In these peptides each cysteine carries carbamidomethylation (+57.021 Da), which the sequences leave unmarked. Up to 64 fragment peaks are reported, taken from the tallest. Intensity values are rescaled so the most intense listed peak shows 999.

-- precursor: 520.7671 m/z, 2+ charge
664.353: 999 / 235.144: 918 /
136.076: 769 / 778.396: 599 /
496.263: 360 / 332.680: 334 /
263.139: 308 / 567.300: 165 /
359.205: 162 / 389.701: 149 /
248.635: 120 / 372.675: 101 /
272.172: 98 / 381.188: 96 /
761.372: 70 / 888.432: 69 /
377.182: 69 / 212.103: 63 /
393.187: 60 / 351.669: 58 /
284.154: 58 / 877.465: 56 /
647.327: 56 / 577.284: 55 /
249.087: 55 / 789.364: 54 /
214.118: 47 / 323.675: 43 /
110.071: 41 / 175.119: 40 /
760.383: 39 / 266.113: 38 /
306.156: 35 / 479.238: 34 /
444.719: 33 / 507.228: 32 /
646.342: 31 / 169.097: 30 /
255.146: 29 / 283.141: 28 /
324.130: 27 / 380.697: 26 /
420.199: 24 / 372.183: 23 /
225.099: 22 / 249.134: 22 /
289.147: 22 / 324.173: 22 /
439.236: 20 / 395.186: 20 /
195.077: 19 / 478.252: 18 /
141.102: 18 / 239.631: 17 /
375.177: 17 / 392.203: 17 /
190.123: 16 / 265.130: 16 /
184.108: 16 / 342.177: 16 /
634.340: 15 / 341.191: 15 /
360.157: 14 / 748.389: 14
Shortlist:
#1 YVNPAHSPR (prob. 99%)
Error: -0.3 ppm | Cleavages seen: 8 of 8 | Order taken from the database: none
Assignments: 110.071 = Imm-H | 136.076 = Imm-Y | 141.102 = int(PA-CO) | 169.097 = int(PA) | 175.119 = y1+ | 184.108 = int(NP-CO) | 212.103 = int(NP) | 214.118 = int(VN) | 225.099 = int(HS) | 235.144 = a2+ | 239.631 = y4-H2O++ | 248.635 = y4++ | 255.146 = y2-NH3+ | 263.139 = b2+ | 272.172 = y2+ | 283.141 = int(NPA) | 284.154 = y5++ | 306.156 = int(PAH) | 323.675 = y6-H2O++ | 332.680 = y6++ | 341.191 = y3-H2O+ | 342.177 = y3-NH3+ | 359.205 = y3+ | 360.157 = b3-NH3+ | 377.182 = b3+ | 380.697 = y7-H2O++ | 381.188 = y7-NH3++ | 389.701 = y7++ | 393.187 = int(PAHS) | 420.199 = int(NPAH) | 439.236 = y8++ | 478.252 = y4-H2O+ | 479.238 = y4-NH3+ | 496.263 = y4+ | 567.300 = y5+ | 646.342 = y6-H2O+ | 647.327 = y6-NH3+ | 664.353 = y6+ | 760.383 = y7-H2O+ | 761.372 = y7-NH3+ | 778.396 = y7+ | 877.465 = y8+

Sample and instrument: Conditions of this sample: run type: standard. Peptide fragmentation: HCD. The sample consists of synthetic peptides.